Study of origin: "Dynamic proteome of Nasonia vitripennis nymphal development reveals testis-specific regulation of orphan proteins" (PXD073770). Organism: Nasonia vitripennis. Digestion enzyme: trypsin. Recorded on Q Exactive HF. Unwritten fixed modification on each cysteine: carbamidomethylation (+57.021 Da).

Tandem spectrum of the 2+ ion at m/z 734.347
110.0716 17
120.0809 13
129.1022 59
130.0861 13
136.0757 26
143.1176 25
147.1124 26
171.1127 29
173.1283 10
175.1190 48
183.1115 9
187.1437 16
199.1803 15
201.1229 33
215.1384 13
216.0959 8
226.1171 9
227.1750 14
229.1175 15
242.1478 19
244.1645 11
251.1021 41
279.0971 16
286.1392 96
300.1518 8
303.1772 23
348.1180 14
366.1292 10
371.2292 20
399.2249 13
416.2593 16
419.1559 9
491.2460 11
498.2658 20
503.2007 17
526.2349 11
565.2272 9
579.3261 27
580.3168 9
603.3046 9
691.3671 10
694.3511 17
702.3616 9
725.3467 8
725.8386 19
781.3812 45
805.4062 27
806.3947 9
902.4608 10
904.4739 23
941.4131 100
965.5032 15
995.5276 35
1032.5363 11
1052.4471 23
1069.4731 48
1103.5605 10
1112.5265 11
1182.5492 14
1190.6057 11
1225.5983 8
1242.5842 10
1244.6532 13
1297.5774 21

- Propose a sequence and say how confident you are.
  VADLQCSDYIQR
Probability: 99%

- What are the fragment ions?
  136.0757 = Y immonium; 143.1176 = a2; 171.1127 = b2; 175.1190 = y1; 201.1229 = int. DL-CO; 229.1175 = int. DL; 242.1478 = int. LQ; 251.1021 = int. DY-CO; 279.0971 = int. DY; 286.1392 = b3; 303.1772 = y2; 348.1180 = int. SDY-H2O; 366.1292 = int. SDY; 371.2292 = a4; 399.2249 = b4; 416.2593 = y3; 526.2349 = y8-H2O 2+; 579.3261 = y4; 694.3511 = y5; 725.3467 = precursor-H2O 2+; 725.8386 = precursor-NH3 2+; 781.3812 = y6; 941.4131 = y7; 1052.4471 = b9; 1069.4731 = y8; 1182.5492 = y9; 1297.5774 = y10